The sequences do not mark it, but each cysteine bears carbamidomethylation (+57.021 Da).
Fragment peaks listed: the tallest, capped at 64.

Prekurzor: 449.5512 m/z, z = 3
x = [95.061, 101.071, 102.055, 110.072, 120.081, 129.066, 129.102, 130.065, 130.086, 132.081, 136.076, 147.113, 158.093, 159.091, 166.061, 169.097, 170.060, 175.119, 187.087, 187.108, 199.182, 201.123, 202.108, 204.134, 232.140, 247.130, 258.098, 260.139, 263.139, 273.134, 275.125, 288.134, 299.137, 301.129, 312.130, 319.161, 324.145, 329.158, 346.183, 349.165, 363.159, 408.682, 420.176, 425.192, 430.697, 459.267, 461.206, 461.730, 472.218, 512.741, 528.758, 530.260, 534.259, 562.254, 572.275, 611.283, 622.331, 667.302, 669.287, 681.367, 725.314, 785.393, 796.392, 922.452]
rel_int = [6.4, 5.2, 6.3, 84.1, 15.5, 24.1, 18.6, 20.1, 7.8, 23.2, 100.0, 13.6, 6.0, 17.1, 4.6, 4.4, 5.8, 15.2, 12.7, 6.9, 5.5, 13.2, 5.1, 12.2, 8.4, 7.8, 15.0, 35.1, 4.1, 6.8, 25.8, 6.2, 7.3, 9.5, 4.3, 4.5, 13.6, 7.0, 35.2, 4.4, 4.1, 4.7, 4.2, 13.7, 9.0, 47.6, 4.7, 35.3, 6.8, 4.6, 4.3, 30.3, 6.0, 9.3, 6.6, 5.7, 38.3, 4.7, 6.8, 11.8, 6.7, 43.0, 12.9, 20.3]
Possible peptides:
* TWHHYYLNGR [99%]
Mods: none
Formula: C63H83N19O15
Error: +0.1 ppm
Share of listed intensity explained: 66%
Taxon: Homo sapiens
Order not shown by the fragments: T1-W2
Matched peaks: y1 +R (175.119) | y2 +G (232.140) | y3 +N (346.183) | y4 +L (459.267) | y5 +Y (622.331) | y6 +Y (785.393) | y7 +H (922.452) | y7²⁺ (461.730) | y8²⁺ +H (530.260) | b2 +TW (288.134) | b3 +H (425.192) | b4 +H (562.254) | b5 +Y (725.314) | b5²⁺ (363.159) | y1-NH3 (158.093) | y3-NH3 (329.158) | a2 (260.139) | a4 (534.259) | HH-CO internal (247.130) | HY-CO internal (273.134) | HH internal (275.125) | HY internal (301.129) | WH internal (324.145) | WHH internal (461.206) | Imm-H (110.072) | Imm-Y (136.076) | Imm-W (159.091)

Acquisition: Sample: Homo sapiens. Fragmentation type: HCD.